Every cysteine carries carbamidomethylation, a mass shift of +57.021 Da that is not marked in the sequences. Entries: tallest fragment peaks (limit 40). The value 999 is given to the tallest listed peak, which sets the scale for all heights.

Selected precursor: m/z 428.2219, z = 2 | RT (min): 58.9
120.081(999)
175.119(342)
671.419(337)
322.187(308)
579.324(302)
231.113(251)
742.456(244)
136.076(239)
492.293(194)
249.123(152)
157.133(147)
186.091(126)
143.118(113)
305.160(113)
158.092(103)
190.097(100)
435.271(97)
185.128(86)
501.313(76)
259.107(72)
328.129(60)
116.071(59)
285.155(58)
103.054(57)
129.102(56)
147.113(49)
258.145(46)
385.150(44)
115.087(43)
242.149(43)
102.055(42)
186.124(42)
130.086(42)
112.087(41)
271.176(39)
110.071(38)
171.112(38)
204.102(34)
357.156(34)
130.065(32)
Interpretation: EFSGIFR
Certainty: 98%
Mods: none; Theoretical neutral mass: 854.4287 Da; Explained intensity: 56%; Bond coverage: 5 of 6; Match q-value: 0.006; Protein: Vesicle-fusing ATPase (Bma-nsf-1, A0A0K0IYW6); Organism: Brugia malayi; Residues the ladder does not order: E1-F2
Assigned peaks: 175.119 (y1) | 322.187 (y2) | 435.271 (y3) | 492.293 (y4) | 579.324 (y5) | 158.092 (y1-NH3) | 305.160 (y2-NH3) | 259.107 (b2-H2O) | 102.055 (a1) | 249.123 (a2) | 143.118 (internal GI-CO) | 171.112 (internal GI) | 258.145 (internal SGI) | 112.087 (immonium R-NH3) | 120.081 (immonium F)

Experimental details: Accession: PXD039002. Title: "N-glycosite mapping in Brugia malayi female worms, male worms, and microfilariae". Sample source (organism): Brugia malayi. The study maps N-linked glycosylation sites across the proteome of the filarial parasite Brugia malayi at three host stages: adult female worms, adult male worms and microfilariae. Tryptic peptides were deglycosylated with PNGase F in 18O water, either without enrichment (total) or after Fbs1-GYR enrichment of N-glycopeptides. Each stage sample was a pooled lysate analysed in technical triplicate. The sample: material: microfilariae; time: microfilariae; treatment: PNGase F deglycosylation in 18O water; extract: total tryptic peptides (no enrichment). Proteins were digested with trypsin. Setup: Q Exactive, HCD.